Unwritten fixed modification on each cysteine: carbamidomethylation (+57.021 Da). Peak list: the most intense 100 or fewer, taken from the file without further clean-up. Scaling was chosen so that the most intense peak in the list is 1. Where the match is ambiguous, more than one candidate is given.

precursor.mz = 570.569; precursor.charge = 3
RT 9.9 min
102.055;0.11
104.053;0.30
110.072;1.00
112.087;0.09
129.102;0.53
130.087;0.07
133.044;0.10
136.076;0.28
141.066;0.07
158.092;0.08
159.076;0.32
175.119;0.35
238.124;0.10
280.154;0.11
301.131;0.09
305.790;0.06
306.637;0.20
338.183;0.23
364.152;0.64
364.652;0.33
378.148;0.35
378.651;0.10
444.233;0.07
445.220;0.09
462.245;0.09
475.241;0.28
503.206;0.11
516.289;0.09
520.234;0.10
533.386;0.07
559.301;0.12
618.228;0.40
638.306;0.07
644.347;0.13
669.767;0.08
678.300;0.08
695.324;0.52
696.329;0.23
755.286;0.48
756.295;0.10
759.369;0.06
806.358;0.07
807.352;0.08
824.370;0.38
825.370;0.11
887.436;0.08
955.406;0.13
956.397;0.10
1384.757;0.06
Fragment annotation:
y1 175.119
y2 338.183
y3 475.241
y3^2 238.124
y4 638.306
y5 695.324
y6 824.370
y7 955.406
b4 503.206
b5 618.228
b6 755.286
b6^2 378.148
y1-NH3 158.092
y5-NH3 678.300
y6-H2O 806.358
y6-NH3 807.352
a2 159.076
internal YH 301.131
imm(E) 102.055
imm(M) 104.053
imm(H) 110.072
imm(R-NH3) 112.087
imm(C(cam)) 133.044
imm(Y) 136.076
b6^2 M+1 378.651
y5 M+1 696.329
b6 M+1 756.295
y6 M+1 825.370
Likeliest peptide: DACRDHMEGYHYR
Confidence: 99%
Alternative assignments: n/a
Molecular formula: C70H100N24O23S2
Monoisotopic mass: 1708.6835 Da
From protein: Trophoblast glycoprotein (TPBG, Q13641)
Residues: 390-402
Protein's organism: Homo sapiens

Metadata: Material from Homo sapiens was analysed. Conditions of this sample: strain: SW480; material: cells; health: colon carcinoma; treatment: KP1339; extract: cytoplasmic fraction; method: Q Exactive shotgun proteomics. Peptides were produced with trypsin as the protease. Method used for fragmentation: HCD.